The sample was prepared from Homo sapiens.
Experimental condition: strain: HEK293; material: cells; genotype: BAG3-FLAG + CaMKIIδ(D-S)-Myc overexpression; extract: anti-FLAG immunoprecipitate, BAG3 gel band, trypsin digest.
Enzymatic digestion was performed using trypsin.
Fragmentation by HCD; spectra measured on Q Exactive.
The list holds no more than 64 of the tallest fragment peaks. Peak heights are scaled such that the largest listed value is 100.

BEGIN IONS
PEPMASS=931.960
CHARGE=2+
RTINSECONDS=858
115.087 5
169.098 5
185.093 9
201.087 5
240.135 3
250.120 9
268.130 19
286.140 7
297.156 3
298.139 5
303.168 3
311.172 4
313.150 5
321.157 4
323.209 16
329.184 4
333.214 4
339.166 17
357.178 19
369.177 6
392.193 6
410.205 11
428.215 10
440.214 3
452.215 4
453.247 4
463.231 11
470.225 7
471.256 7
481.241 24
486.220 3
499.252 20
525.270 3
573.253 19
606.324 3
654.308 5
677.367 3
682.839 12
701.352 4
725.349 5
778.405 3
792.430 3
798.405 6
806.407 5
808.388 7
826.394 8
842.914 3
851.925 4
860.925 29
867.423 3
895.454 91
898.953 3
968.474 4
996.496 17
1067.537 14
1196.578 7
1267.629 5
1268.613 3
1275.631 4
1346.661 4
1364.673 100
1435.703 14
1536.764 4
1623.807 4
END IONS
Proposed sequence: AAPSTAPAEATPPKPGEAEA
ID confidence: 99%
Other candidates: none
Calculated mass: 1861.9058 Da; Intensity explained: 80%; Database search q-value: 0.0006; Organism: Homo sapiens; Precursor neutral mass: 1861.905 Da; Termini: one end was not made by the enzyme; Residues the ladder does not order: P15-A20
Labelled peaks: 115.09: a_2, 169.10: int. AP, 185.09: int. PS, 201.09: y_2-H2O, 240.14: b_3, 268.13: int. PST-H2O, 286.14: int. PST, 298.14: int. PAE, 323.21: int. PPK, 357.18: int. APST, 369.18: int. APAE, 410.21: b_5-H2O, 428.22: b_5, 470.23: int. PAEAT, 471.26: a_6, 481.24: b_6-H2O, 499.25: b_6, 525.27: y_11-H2O++, 573.25: y_6, 606.32: int. PPKPGE, 682.84: y_14++, 701.35: y_7, 778.41: b_17-H2O++, 798.41: y_8, 851.93: y_18-H2O++, 860.93: y_18++, 867.42: b_10, 895.45: y_9, 968.47: b_11, 996.50: y_10, 1067.54: y_11, 1196.58: y_12, 1267.63: y_13, 1346.66: y_14-H2O, 1364.67: y_14, 1435.70: y_15, 1536.76: y_16, 1623.81: y_17